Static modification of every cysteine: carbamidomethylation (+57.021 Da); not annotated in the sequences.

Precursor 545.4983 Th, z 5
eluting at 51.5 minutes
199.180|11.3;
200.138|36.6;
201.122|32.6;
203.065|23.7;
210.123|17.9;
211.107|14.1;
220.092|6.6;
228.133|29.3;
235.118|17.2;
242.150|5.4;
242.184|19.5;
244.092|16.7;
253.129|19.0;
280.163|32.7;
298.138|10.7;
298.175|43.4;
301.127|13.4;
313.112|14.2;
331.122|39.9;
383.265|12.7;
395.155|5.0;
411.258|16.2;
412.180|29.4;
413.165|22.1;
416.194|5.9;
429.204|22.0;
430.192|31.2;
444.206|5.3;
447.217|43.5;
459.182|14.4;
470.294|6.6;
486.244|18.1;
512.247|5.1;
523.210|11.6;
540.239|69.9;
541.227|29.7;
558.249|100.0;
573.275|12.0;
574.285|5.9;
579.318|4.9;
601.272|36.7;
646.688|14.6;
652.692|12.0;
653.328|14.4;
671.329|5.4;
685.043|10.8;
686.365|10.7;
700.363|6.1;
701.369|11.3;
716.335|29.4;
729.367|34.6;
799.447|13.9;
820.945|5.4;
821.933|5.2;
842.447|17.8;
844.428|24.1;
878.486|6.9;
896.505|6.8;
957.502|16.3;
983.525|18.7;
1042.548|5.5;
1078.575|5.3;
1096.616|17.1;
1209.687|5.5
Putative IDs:
1. QVSDQLPSILKDIESIIKDGKYHP (confidence 99%)
Modified residues: none
Theoretical neutral mass: 2722.4541 Da
Mass error: +0.4 ppm
Share of listed intensity explained: 71%
Source protein: Scol-DUF3472 (A0A646QFL5)
Protein positions: 411-434
Fragment ions: 558.249 (b5+), 540.239 (b5-H2O+), 298.175 (int(LPS)), 331.122 (int(SDQ)), 200.138 (a2+), 280.163 (int(LPS-H2O)), 201.122 (int(SI)), 430.192 (b4+), 541.227 (b5-NH3+), 412.180 (b4-H2O+), 716.335 (y6+), 228.133 (b2+), 844.428 (y7+), 203.065 (int(SD)), 413.165 (b4-NH3+), 242.184 (int(LK)), 253.129 (y2+), 486.244 (int(GKYH)), 210.123 (b2-H2O+), 235.118 (y2-H2O+), 244.092 (int(DQ)), 957.502 (y8+), 411.258 (int(LPSI)), 653.328 (b6-H2O+), 313.112 (int(SDQ-H2O)), 211.107 (b2-NH3+), 301.127 (int(YH)), 652.692 (y17+++), 685.043 (y18+++), 298.138 (b3-NH3+), 878.486 (y15++), 470.294 (int(ILKD)), 416.194 (y3+), 1209.687 (b11+), 242.150 (int(QL)), 671.329 (b6+), 444.206 (int(SDQL)), 821.933 (y14++), 579.318 (y10++)

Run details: Whole venoms from individual scolopendromorph centipedes were digested with trypsin and analysed by LC-MS/MS to characterise venom protein composition. Each individual venom sample was injected in technical triplicate, with spiked E. coli protein standards for label-free quantification. The enzyme used for digestion was trypsin. Acquisition was done on Q Exactive HF.